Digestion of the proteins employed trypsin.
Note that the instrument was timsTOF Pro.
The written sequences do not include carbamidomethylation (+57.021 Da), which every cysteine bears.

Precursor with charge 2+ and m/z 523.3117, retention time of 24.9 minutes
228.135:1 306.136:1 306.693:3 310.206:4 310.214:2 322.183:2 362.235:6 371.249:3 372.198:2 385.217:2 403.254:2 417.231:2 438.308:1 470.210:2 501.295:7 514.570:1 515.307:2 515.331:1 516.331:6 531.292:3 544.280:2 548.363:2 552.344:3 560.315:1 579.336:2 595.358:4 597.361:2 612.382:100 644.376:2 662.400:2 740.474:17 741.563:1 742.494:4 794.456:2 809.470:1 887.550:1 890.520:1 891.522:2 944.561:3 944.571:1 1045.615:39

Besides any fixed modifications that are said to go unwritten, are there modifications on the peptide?
No modification to report.

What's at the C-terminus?
R (arginine).

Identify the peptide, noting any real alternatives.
{"TGFKPIVQR": "confident, 99%"}

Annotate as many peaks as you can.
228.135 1 int. VQ
306.136 1 n/a
306.693 3 y5^2
310.206 4 n/a
310.214 2 int. PIV
322.183 2 n/a
362.235 6 y6-NH3^2
371.249 3 n/a
372.198 2 n/a
385.217 2 y3-NH3
403.254 2 n/a
417.231 2 n/a
438.308 1 int. KPIV
470.210 2 n/a
501.295 7 n/a
514.570 1 n/a
515.307 2 n/a
515.331 1 y4
516.331 6 n/a
531.292 3 b5
544.280 2 n/a
548.363 2 n/a
552.344 3 n/a
560.315 1 n/a
579.336 2 n/a
595.358 4 y5-NH3
597.361 2 n/a
612.382 100 y5
644.376 2 b6
662.400 2 n/a
740.474 17 y6
741.563 1 n/a
742.494 4 n/a
794.456 2 n/a
809.470 1 n/a
887.550 1 y7
890.520 1 n/a
891.522 2 n/a
944.561 3 n/a
944.571 1 y8
1045.615 39 prec

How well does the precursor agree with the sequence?
Using the theoretical m/z of 523.3113, one obtains an error of +0.8 ppm.

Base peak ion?
The identity of the m/z 612.382 peak is y5: the last 5 residues (PIVQR), charge 1+.